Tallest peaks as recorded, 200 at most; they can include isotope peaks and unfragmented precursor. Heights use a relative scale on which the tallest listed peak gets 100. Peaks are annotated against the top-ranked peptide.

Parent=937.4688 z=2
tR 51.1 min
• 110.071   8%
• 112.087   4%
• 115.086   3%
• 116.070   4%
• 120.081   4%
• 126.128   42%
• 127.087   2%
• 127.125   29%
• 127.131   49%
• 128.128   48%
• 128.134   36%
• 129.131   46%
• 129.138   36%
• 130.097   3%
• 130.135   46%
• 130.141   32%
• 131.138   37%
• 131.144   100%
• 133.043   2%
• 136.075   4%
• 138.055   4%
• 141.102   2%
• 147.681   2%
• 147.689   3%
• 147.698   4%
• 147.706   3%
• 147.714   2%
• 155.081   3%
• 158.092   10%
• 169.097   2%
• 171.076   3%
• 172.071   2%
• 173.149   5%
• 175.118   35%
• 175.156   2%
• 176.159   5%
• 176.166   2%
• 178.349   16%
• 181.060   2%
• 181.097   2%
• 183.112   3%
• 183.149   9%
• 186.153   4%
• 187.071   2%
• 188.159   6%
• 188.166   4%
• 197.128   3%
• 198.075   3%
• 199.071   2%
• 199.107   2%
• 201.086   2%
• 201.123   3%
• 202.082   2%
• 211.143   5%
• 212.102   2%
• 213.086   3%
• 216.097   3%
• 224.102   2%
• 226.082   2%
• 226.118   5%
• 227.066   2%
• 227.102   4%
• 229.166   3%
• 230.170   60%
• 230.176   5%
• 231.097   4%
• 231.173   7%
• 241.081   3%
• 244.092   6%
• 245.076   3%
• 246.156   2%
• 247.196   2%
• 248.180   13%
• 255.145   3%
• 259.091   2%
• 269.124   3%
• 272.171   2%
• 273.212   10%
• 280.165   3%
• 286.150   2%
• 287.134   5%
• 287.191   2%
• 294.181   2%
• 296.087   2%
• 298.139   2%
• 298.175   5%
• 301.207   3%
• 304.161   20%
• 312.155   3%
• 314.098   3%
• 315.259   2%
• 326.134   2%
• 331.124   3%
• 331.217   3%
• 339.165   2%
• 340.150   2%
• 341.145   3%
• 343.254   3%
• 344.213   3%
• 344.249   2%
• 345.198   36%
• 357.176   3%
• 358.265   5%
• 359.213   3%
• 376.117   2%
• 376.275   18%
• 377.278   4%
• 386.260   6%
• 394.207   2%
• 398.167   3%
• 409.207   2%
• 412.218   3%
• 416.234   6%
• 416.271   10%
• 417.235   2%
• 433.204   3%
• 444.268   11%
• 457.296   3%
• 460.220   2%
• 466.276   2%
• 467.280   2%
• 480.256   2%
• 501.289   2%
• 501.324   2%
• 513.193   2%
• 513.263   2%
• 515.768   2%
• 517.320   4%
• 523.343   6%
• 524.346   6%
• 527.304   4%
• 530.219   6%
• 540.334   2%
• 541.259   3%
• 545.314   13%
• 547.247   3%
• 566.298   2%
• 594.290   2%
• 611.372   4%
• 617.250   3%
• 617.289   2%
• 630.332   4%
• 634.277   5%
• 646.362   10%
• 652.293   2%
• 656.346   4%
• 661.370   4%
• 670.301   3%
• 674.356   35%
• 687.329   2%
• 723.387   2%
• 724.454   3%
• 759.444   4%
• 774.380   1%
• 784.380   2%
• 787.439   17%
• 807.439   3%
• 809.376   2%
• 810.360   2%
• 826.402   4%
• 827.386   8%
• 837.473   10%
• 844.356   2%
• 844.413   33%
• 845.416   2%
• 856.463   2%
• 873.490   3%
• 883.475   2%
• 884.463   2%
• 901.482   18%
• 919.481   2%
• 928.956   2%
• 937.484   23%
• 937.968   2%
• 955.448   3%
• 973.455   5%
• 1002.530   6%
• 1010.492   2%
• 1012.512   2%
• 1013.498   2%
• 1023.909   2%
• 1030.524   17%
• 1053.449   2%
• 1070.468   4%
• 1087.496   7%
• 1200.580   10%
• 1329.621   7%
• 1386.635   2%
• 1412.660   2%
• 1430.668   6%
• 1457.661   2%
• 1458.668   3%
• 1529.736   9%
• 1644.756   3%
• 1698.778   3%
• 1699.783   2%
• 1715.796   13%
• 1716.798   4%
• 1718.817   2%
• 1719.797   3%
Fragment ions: 112.087 [R-17 immonium], 126.128 [tag reporter], 127.125 [tag reporter], 127.131 [tag reporter], 128.128 [tag reporter], 128.134 [tag reporter], 129.131 [tag reporter], 129.138 [tag reporter], 130.135 [tag reporter], 130.141 [tag reporter], 131.138 [tag reporter], 131.144 [tag reporter], 158.092 [y1-17], 175.118 [y1], 183.112 [int. VT-18], 183.149 [int. PL-28], 199.107 [int. EP-28], 201.123 [int. VT], 202.082 [int. SN], 211.143 [int. PL], 213.086 [int. TE-18], 216.097 [int. NE-28], 226.082 [int. NE-18], 227.102 [int. EP], 230.170 [cleaved tag], 231.097 [int. TE], 231.173 [cleaved tag 13C], 241.081 [int. EE-18], 244.092 [int. NE], 259.091 [int. EE], 280.165 [int. PLS-18], 286.150 [y2-18], 287.134 [y2-17], 298.175 [int. PLS], 304.161 [y2], 331.124 [int. SNE], 339.165 [int. ELN-18], 341.145 [int. NEP], 345.198 [b1], 357.176 [int. ELN], 412.218 [int. PLSN], 416.271 [a2], 433.204 [y3], 444.268 [b2], 517.320 [a3], 527.304 [b3-18], 530.219 [y4-17], 541.259 [int. PLSNE], 545.314 [b3], 547.247 [y4], 617.250 [y5-17], 634.277 [y5], 646.362 [a4], 656.346 [b4-18], 670.301 [int. PLSNEE], 674.356 [b4], 759.444 [a5], 787.439 [b5], 826.402 [y7-18], 827.386 [y7-17], 844.413 [y7], 845.416 [y7 13C], 873.490 [a6], 883.475 [b6-18], 884.463 [b6-17], 901.482 [b6], 928.956 [precursor-17^2], 955.448 [y8-18], 973.455 [y8], 1002.530 [a7], 1012.512 [b7-18], 1013.498 [b7-17], 1030.524 [b7], 1070.468 [y9-17], 1087.496 [y9], 1200.580 [y10], 1329.621 [y11], 1412.660 [y12-18], 1430.668 [y12], 1529.736 [y13]
Best match: (+229.16)-N(+0.98)VTELNEPLSNEER, probability 99%
Mods: a TMT 6/10/11-plex tag on the N-terminus and deamidation on N1 | Elemental formula: C75[13C]4H129N20[15N]O31 | Cleavages seen: 12 of 13 | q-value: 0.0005 | Protein match: 14-3-3 protein gamma (YWHAG, P61981) | Protein positions: 29-42 | Precursor neutral mass: 1872.923 Da

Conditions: The study's record names Homo sapiens and Mus musculus. The protease used was trypsin. Instrument: LTQ Orbitrap; fragmentation: HCD.